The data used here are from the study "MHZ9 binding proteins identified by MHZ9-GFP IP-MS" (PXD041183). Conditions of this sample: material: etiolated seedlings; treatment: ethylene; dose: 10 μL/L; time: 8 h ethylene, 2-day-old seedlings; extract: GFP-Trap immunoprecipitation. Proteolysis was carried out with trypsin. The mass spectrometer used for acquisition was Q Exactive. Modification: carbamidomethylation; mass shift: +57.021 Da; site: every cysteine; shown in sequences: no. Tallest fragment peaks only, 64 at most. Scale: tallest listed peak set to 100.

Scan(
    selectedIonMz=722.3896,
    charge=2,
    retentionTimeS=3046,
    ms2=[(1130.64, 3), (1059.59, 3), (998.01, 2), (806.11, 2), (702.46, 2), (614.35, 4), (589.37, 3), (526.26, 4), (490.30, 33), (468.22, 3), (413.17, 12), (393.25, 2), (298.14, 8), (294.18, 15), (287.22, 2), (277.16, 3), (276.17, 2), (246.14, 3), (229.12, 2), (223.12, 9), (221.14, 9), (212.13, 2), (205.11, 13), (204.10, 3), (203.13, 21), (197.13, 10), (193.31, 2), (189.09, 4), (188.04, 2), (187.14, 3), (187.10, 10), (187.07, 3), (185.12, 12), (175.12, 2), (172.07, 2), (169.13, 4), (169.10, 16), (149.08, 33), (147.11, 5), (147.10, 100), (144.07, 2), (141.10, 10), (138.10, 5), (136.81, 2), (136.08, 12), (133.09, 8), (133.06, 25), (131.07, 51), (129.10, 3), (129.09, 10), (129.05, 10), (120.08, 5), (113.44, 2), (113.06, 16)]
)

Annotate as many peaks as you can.
147.11 is y1 +K | 294.18 is y2 +F | 393.25 is y3 +V | 490.30 is y4 +P | 589.37 is y5 +V | 702.46 is y6 +L | 1059.59 is y9 +EDL | 1130.64 is y10 +A | 614.35 is y11^2 +P | 129.10 is y1-18 | 276.17 is y2-18 | 189.09 is a2 | 120.08 is imm(F)

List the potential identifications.
DTPAEDLLVPVFK
P(correct): 0.99
Not ruled out: -

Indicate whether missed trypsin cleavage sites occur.
No missed cleavages.

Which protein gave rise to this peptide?
acetyl-CoA C-acyltransferase (Os10g0457600, A3C5F4), residues 71 to 83.